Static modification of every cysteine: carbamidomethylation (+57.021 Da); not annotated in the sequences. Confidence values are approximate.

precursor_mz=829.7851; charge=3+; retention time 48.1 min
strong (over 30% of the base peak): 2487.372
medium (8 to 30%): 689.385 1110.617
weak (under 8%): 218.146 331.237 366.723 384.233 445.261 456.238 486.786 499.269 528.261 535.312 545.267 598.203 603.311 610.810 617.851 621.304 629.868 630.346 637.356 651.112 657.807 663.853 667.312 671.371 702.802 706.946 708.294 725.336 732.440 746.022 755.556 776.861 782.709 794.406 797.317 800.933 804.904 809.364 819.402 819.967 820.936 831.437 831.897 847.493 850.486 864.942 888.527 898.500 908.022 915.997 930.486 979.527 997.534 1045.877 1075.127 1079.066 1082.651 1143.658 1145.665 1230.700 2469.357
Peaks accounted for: y2 at 218.15 | y3 at 331.24 | y7 at 732.44 | y7²⁺ at 366.72 | y9 at 888.53 | y12 at 1143.66 | y13 at 1230.70 | y14²⁺ at 689.39 | y18²⁺ at 898.50 | b9 at 997.53 | b9²⁺ at 499.27 | b10 at 1110.62 | b21²⁺ at 1079.07 | y10-NH3²⁺ at 486.79 | y11-NH3²⁺ at 535.31 | b9-H2O at 979.53 | b12-H2O²⁺ at 663.85 | parent at 2487.37
Best hit: NPNRPIASFIFSGPTGVGKSELAK
Confidence: 90%
Modifications: none; Chemical formula: C112H179N31O33; Share of listed intensity explained: 69%; Backbone bonds with an ion: 9 of 23; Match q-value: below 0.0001; Observed mass: 2486.333 Da

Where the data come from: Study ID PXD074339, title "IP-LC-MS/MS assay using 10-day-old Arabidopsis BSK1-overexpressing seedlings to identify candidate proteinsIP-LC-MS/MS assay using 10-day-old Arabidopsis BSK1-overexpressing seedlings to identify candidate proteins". The sample was taken from Arabidopsis thaliana. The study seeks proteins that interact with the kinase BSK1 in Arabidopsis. The sample: material: seedlings; time: 10 days; extract: anti-GFP immunoprecipitation. For digestion, trypsin was used. Instrument and fragmentation method: timsTOF Pro, CID.